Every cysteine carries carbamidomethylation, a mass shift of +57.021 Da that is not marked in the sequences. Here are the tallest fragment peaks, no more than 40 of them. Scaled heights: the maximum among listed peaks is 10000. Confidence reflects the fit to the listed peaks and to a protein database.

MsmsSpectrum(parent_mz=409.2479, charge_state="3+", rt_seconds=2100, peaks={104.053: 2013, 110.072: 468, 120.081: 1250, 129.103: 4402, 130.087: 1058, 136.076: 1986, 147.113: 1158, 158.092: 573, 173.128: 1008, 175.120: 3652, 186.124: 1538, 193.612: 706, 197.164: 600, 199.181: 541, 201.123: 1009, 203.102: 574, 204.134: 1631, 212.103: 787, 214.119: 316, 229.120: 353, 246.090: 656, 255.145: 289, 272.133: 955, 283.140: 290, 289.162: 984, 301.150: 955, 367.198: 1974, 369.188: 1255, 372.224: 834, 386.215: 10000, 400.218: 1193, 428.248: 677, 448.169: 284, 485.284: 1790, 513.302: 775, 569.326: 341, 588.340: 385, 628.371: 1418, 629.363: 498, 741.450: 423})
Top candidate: SLKVEAIVPNR (confidence 99%)
Mods: none | Formula: C54H96N16O16 | Monoisotopic mass: 1224.7190 Da | Backbone bonds with an ion: 6 of 10 | Residues the ladder does not order: S1-L2, K3-A6
Ions assigned: y1-NH3 (158.092), a2 (173.128), y1 (175.120), y3^2+ (193.612), b2 (201.123), int(PN) (212.103), int(VE) (229.120), y2-NH3 (272.133), y2 (289.162), y3-NH3 (369.188), y3 (386.215), int(KVEA) (428.248), y4 (485.284), b6 (628.371), b7 (741.450)
Likely interfering peptide: KGDVIMNVYGK, charge 3, m/z 408.55; its peaks: y1 (147.113), b2 (186.124), y2 (204.134), b3 (301.150), y3 (367.198), b4 (400.218), b5 (513.302)

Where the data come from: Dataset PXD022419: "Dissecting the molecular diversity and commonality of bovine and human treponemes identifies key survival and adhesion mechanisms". Experimental condition: organism: Treponema pedis; material: cell pellet. Digestion protease: trypsin. The instrument used was Q Exactive.